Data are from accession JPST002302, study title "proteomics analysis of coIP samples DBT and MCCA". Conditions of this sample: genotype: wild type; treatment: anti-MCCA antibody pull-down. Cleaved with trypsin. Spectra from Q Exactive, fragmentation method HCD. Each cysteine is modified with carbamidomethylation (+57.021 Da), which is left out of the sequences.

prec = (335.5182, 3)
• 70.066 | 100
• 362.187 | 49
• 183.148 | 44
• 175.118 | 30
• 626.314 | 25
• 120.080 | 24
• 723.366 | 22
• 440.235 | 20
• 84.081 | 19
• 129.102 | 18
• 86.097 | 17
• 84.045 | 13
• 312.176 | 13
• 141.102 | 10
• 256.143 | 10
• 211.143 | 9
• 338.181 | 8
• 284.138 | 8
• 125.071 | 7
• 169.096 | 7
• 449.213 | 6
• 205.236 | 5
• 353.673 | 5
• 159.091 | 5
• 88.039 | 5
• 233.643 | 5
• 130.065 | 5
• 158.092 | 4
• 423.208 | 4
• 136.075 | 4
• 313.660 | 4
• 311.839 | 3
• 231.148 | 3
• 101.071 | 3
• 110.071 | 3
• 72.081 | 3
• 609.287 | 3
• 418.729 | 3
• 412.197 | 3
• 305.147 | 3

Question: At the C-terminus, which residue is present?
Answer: That is arginine (R).

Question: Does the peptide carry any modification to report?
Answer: None to report.

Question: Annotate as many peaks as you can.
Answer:
  175.118 y1
  312.176 y2
  440.235 y3
  626.314 y4
  313.660 y4(2+)
  723.366 y5
  362.187 y5(2+)
  418.729 y6(2+)
  311.839 y7(3+)
  169.096 b2
  158.092 y1-NH3
  423.208 y3-NH3
  609.287 y4-NH3
  305.147 y4-NH3(2+)
  353.673 y5-NH3(2+)
  141.102 a2
  183.148 PL-CO internal
  211.143 PL internal
  256.143 PW-CO internal
  284.138 PW internal
  412.197 PWQ internal
  70.066 Imm-P
  84.045 Imm-Q-NH3
  86.097 Imm-L/I
  101.071 Imm-Q
  110.071 Imm-H
  159.091 Imm-W

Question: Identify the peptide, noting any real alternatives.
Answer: APLPWQHR
Confidence in the match: very high
Close rivals: none in contention